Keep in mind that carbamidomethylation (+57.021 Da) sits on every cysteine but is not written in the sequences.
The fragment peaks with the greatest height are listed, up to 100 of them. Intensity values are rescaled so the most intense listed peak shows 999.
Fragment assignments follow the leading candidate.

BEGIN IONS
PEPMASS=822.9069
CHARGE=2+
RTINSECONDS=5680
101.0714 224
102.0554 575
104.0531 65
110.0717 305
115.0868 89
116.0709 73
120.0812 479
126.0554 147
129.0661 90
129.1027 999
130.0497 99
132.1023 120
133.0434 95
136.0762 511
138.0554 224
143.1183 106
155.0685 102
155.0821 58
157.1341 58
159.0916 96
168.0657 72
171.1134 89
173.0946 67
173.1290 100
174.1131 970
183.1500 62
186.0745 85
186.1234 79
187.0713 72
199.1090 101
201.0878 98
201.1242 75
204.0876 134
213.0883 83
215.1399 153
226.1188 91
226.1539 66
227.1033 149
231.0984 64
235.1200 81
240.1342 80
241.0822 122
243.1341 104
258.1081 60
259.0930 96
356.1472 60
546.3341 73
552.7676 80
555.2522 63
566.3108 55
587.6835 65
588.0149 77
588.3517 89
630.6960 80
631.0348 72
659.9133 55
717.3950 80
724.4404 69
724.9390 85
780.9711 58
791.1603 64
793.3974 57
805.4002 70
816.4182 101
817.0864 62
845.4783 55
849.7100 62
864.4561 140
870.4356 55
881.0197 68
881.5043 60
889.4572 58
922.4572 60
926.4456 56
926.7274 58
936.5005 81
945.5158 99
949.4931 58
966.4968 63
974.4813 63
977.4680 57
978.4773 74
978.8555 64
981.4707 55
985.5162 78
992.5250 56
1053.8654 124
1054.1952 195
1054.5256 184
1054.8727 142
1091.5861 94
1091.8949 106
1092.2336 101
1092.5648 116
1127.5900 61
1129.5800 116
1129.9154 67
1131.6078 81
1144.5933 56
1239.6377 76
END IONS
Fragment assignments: no ion series assigned
Candidates, best first: unknown
Neutral mass: 1643.799 Da

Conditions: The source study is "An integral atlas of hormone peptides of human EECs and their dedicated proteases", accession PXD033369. The sample was taken from Homo sapiens. Sample details: genotype: wild type. A protease was not used on the sample before the peptides were measured. Instrument used: Orbitrap Exploris 480.